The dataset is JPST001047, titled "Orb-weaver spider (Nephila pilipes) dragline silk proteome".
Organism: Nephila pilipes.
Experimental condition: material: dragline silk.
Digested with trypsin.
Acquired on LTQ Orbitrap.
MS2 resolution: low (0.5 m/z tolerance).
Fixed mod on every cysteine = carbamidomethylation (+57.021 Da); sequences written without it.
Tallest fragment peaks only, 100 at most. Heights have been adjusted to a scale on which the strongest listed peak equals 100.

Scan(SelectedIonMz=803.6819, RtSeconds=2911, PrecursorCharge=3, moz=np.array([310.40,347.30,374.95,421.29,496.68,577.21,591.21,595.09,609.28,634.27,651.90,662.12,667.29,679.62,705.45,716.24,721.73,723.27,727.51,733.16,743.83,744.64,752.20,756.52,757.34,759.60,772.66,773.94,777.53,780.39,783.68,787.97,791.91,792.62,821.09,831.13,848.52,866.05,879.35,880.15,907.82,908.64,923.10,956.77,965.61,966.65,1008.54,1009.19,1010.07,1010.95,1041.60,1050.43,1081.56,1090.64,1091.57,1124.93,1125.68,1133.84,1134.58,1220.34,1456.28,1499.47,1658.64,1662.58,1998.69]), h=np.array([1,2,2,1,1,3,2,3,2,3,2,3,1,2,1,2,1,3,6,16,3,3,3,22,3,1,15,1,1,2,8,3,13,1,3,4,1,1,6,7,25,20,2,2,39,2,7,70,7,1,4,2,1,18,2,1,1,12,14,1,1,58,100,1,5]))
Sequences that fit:
* AASYSDGVN[+0.9840]GEMYAGAGRPDEYK (90%)
PTMs: deamidation on N9 | Elemental formula: C102H149N27O39S | Share of listed intensity explained: 64% | Protein match: Uncharacterized protein (NCL1_55217, A0A8X6NGN0) | Organism: Nephila pilipes | Neutral mass: 2408.024 Da
Matched peaks: 1658.64 is y15 | 1009.19 is y19++ | 965.61 is y18++ | 907.82 is y17++ | 756.52 is y21+++ | 1090.64 is y20++ | 733.16 is b8-H2O | 772.66 is y14++ | 1133.84 is y21++ | 880.15 is b18++ | 879.35 is y16++ | 727.51 is y20+++ | 1041.60 is b21-H2O++ | 743.83 is y13++ | 821.09 is y15-H2O++ | 577.21 is b6-H2O | 595.09 is b6 | 723.27 is a8